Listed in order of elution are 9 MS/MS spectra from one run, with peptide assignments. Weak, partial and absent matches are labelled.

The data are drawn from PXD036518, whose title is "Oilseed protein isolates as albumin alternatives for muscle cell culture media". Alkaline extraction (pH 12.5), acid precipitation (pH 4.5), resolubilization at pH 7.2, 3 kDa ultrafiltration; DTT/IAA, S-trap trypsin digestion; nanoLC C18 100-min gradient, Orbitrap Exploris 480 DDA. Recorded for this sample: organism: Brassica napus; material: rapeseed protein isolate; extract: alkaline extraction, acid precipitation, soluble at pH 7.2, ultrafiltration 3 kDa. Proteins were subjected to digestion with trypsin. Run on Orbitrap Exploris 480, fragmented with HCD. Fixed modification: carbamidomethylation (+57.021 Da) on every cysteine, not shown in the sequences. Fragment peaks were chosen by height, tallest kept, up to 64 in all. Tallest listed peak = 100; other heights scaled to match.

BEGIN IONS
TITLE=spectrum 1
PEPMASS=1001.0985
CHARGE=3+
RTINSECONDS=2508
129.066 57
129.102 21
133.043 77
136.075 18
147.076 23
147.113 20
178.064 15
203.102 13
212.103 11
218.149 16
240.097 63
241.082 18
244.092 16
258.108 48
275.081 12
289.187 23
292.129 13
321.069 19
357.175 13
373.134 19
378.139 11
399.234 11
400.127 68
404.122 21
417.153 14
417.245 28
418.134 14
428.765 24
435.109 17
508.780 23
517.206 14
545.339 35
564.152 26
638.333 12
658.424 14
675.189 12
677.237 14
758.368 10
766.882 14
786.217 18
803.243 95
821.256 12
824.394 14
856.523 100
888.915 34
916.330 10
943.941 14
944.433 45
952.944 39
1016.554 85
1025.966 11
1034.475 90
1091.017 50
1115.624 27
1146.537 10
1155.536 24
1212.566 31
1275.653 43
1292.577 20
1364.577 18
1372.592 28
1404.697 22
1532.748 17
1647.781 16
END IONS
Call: EQCCNELYQEDQECVCPTLKQAAK
Confidence: moderate, 75%
Peak labels: y8+ at 856.523, b6-H2O+ at 803.243, y17++ at 1034.475, y9+ at 1016.554, C(cam) immonium at 133.043, b3-H2O+ at 400.127, b2-H2O+ at 240.097, y18++ at 1091.017, b2+ at 258.108, y16-NH3++ at 944.433, y11+ at 1275.653, y16++ at 952.944, y5+ at 545.339, y15++ at 888.915, y20++ at 1212.566, y4+ at 417.245, y22++ at 1372.592, y10+ at 1115.624, internal CCNE at 564.152, y8++ at 428.765, y19++ at 1155.536, y3+ at 289.187, y9++ at 508.780, y12+ at 1404.697, internal CNE at 404.122, y1-H2O+ at 129.102, y1+ at 147.113, y21++ at 1292.577, internal CC at 321.069, internal QED at 373.134, b2-NH3+ at 241.082, Y immonium at 136.075, internal CCN at 435.109, y13+ at 1532.748, internal NE at 244.092, y2+ at 218.149, y14+ at 1647.781, b3+ at 418.134, internal CNEL at 517.206, y6+ at 658.424, y13++ at 766.882, y16-H2O++ at 943.941, y14++ at 824.394, internal YQ at 292.129, internal NEL at 357.175, b5-NH3+ at 675.189, y11++ at 638.333, internal CN at 275.081, b6+ at 821.256, y17-NH3++ at 1025.966, y4-H2O+ at 399.234, b7-H2O+ at 916.330, y13-NH3++ at 758.368, y19-H2O++ at 1146.537

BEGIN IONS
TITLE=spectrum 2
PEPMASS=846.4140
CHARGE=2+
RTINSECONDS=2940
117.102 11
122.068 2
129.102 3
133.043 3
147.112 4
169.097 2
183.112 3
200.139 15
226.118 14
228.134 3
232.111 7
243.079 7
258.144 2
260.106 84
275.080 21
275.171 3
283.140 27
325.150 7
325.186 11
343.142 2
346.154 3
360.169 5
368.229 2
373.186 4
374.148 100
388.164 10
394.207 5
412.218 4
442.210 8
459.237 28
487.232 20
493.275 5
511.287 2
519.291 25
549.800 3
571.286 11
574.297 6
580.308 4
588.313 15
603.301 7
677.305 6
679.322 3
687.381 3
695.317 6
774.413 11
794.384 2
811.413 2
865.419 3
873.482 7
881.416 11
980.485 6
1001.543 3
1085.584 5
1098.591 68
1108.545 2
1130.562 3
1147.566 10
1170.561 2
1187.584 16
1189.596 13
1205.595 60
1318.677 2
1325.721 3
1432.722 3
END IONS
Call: unassigned

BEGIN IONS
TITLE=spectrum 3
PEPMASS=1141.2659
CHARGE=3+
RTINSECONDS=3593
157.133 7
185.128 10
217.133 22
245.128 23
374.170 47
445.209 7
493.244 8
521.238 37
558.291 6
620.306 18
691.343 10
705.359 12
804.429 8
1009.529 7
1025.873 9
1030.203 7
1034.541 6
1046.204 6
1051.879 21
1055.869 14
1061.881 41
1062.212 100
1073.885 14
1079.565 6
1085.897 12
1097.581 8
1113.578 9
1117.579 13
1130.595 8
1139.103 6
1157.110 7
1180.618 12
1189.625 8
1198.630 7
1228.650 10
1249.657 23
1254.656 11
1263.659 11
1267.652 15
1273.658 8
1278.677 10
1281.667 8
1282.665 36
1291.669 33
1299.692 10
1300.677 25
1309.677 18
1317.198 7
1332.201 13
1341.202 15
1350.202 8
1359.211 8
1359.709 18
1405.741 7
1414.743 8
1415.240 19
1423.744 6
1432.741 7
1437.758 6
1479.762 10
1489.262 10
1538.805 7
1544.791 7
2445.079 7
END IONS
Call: unknown

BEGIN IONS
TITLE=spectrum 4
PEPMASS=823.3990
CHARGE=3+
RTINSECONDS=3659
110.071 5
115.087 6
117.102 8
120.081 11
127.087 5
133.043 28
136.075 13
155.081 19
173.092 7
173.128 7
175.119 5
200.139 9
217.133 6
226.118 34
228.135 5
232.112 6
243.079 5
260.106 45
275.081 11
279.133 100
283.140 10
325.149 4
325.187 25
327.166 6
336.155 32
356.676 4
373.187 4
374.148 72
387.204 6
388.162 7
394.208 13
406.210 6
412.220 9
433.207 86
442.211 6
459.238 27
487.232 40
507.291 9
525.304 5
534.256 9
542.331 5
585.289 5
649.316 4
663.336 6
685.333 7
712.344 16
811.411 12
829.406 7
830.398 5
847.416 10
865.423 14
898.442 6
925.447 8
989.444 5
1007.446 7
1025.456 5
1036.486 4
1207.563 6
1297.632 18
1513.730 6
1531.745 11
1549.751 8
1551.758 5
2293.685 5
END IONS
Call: VCNIPQVSICPFQK(hex)TTPGPY
Confidence: moderate, 75%
Peak labels: y2+ at 279.133, y4+ at 433.207, b3+ at 374.148, b2+ at 260.106, b4+ at 487.232, internal PQ at 226.118, y3+ at 336.155, C(cam) immonium at 133.043, a4+ at 459.238, internal NIP at 325.187, internal PG at 155.081, y10+ at 1297.632, b6+ at 712.344, internal PFQK(hex)TT at 865.423, Y immonium at 136.075, b7+ at 811.411, F immonium at 120.081, internal CN at 275.081, y5+ at 534.256, internal NI-CO at 200.139, internal PQVS at 412.220, y7+ at 925.447, internal CNI at 388.162, internal PQVSIC at 685.333, internal PFQK(hex) at 663.336, a2+ at 232.112, b8+ at 898.442, internal PQVSI at 525.304, internal NI at 228.135, internal PG-CO at 127.087, y8-NH3+ at 1036.486, internal PFQ at 373.187, y10++ at 649.316

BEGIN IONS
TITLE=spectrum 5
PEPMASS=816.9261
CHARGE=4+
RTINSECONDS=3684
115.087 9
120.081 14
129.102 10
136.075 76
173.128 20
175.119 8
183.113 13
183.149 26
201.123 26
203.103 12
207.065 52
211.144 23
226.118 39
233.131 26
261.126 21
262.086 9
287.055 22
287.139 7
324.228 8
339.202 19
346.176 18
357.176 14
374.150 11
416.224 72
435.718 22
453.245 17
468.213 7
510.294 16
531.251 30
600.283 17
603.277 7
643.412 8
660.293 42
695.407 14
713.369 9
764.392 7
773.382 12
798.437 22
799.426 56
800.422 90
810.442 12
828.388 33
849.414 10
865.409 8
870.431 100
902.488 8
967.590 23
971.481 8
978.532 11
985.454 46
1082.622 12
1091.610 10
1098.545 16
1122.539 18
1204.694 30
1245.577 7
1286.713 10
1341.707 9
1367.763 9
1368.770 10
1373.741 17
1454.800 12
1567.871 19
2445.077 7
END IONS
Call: VTYPIIADPNKEIIPQLNM(ox)IDPIEN(deam)GPSR
Confidence: strong, 90%
Intensity explained: 58%
Peak labels: y8+ at 870.431, Y immonium at 136.075, y4+ at 416.224, y9+ at 985.454, y6+ at 660.293, internal PQ at 226.118, y5+ at 531.251, internal PI-CO at 183.149, b2+ at 201.123, internal M(ox)I-CO at 233.131, internal PI at 211.144, y8++ at 435.718, internal M(ox)I at 261.126, a2+ at 173.128, b14+ at 1567.871, internal IPQ at 339.202, b3-H2O+ at 346.176, internal PQLN at 453.245, internal PQLNM(ox) at 600.283, y10+ at 1098.545, internal PIIAD at 510.294, internal PNKEII at 695.407, b2-H2O+ at 183.113, b13+ at 1454.800, y7+ at 773.382, y15++ at 849.414, internal NM(ox) at 262.086, b12+ at 1341.707, internal PQLNM(ox)I at 713.369, internal PII at 324.228, y1+ at 175.119, y11+ at 1245.577

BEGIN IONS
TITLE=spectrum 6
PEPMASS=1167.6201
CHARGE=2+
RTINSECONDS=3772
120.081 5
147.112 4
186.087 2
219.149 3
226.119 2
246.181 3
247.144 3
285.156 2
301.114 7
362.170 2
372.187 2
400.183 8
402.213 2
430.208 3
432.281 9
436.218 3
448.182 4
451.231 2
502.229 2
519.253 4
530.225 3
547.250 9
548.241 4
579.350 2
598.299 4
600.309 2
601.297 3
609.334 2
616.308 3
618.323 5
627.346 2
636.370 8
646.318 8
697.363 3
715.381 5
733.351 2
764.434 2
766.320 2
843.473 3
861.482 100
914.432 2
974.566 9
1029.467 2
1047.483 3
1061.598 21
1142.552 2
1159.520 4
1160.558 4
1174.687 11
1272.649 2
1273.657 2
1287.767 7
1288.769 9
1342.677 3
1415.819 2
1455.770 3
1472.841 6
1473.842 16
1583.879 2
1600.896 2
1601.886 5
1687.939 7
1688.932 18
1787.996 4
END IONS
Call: VFDGQVSQ(deam)GQLLSIPQGFSVVK
Confidence: strong, 85%
Also possible: VFDGQVSQGQ(deam)LLSIPQGFSVVK [very weak, 10%]
Positional isomers that this scan does not fully resolve.
Intensity explained: 80%
Peak labels for the first candidate: y8+ at 861.482, y10+ at 1061.598, y16+ at 1688.932, y11+ at 1174.687, y9+ at 974.566, y4+ at 432.281, b5+ at 547.250, y12+ isotope at 1288.769, internal DGQV at 400.183, y6+ at 636.370, b6+ at 646.318, internal DGQ at 301.114, y12+ at 1287.767, y14+ at 1472.841, y15+ at 1601.886, a6+ at 618.323, F immonium at 120.081, y17+ at 1787.996, b11+ at 1160.558, a5+ at 519.253, internal FDGQ at 448.182, y1+ at 147.112, a2+ at 219.149, b5-NH3+ at 530.225, internal PQGFSV at 616.308, b2+ at 247.144, b10+ at 1047.483, y2+ at 246.181, internal PQGF at 430.208, y8-H2O+ at 843.473, b3+ at 362.170, internal GQVS at 372.187, internal PQ at 226.119, y5+ at 579.350, y13+ at 1415.819, internal GQ at 186.087, y15-H2O+ at 1583.879, internal GQV at 285.156, b10-H2O+ at 1029.467, b7+ at 733.351, b11-H2O+ at 1142.552, y7+ at 764.434

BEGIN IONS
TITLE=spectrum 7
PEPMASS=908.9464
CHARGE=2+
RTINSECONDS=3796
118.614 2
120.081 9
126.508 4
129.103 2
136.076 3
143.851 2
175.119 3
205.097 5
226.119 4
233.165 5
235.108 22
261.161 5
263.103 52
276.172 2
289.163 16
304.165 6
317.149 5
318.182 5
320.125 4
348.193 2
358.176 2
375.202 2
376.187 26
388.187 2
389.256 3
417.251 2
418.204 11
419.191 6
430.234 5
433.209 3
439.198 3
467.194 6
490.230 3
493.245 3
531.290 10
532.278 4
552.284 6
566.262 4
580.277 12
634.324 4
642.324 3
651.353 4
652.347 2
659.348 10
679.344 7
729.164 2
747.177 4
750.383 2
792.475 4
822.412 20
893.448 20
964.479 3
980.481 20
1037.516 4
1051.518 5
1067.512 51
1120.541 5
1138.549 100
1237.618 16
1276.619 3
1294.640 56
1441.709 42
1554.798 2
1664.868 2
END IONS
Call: DFIFGVASSAYQIEGGR
Confidence: weak, 50%
Also possible: DFLFGVASSAYQIEGGR [weak, 50%]
Leucine and isoleucine cannot be told apart here.
Peak labels for the first candidate: y11+ at 1138.549, y13+ at 1294.640, b2+ at 263.103, y10+ at 1067.512, y14+ at 1441.709, b3+ at 376.187, a2+ at 235.108, y9+ at 980.481, y7+ at 822.412, y8+ at 893.448, y3+ at 289.163, y12+ at 1237.618, b5+ at 580.277, y4+ at 418.204, y5+ at 531.290, y6+ at 659.348, F immonium at 120.081, b6+ at 679.344, a5+ at 552.284, internal FGV at 304.165, internal FI-CO at 233.165, internal FG at 205.097, internal IFG at 318.182, internal FI at 261.161, y11-H2O+ at 1120.541, a6+ at 651.353, y1+ at 175.119, Y immonium at 136.076, y13-H2O+ at 1276.619, y6-NH3+ at 642.324, a3+ at 348.193, b7+ at 750.383, b3-H2O+ at 358.176, internal IFGV at 417.251, internal FGVA at 375.202, y15+ at 1554.798

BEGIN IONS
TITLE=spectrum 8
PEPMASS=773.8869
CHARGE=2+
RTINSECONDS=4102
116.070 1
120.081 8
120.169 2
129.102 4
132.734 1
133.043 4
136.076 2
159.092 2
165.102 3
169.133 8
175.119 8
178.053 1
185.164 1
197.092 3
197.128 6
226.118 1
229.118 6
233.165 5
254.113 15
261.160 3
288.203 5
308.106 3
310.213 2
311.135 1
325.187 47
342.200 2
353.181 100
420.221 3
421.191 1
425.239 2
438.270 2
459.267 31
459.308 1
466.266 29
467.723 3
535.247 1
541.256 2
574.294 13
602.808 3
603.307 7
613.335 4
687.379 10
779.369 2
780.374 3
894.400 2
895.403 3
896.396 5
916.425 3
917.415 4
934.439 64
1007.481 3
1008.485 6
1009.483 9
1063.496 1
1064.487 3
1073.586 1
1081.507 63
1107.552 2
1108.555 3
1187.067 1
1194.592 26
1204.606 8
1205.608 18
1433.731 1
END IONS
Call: VN(-nh3)GVLFCSLDGNLR
Confidence: moderate, 70%
Peak labels: b4+ at 353.181, y8+ at 934.439, y9+ at 1081.507, a4+ at 325.187, y4+ at 459.267, b5+ at 466.266, y10+ at 1194.592, b3+ at 254.113, y5+ at 574.294, y6+ at 687.379, y1+ at 175.119, F immonium at 120.081, internal LD at 229.118, internal LF-CO at 233.165, y2+ at 288.203, b6+ at 613.335, y8-NH3+ at 917.415, C(cam) immonium at 133.043, y8++ at 467.723, b2+ at 197.092, y8-H2O+ at 916.425, y9-NH3+ at 1064.487, internal LF at 261.160, internal FC at 308.106, y9++ at 541.256, a5+ at 438.270, y9-H2O+ at 1063.496, a3+ at 226.118, internal LFC at 421.191

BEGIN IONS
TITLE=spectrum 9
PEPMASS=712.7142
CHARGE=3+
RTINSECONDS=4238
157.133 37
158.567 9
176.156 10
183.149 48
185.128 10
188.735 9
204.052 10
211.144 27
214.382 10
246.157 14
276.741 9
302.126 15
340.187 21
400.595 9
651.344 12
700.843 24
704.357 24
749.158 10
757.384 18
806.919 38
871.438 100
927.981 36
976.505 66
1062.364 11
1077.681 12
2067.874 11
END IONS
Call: ALPLEVITNAFQISLEEAR with a sodium ion in place of a proton (+21.982 Da); the site is not settled
Confidence: very weak, 20%
Also possible: ALPLEVLTNAFQISLEEAR, carrying a sodium ion in place of a proton (+21.982 Da) at an undetermined site [very weak, 20%]
Leucine and isoleucine cannot be told apart here.
Peak labels for the first candidate: y15++ at 871.438, y17++ at 976.505, internal LP-CO at 183.149, y14++ at 806.919, a2+ at 157.133, y16++ at 927.981, internal LP at 211.144, y12++ at 700.843, internal PLE at 340.187, y13++ at 757.384, y2+ at 246.157, y17+++ at 651.344, b2+ at 185.128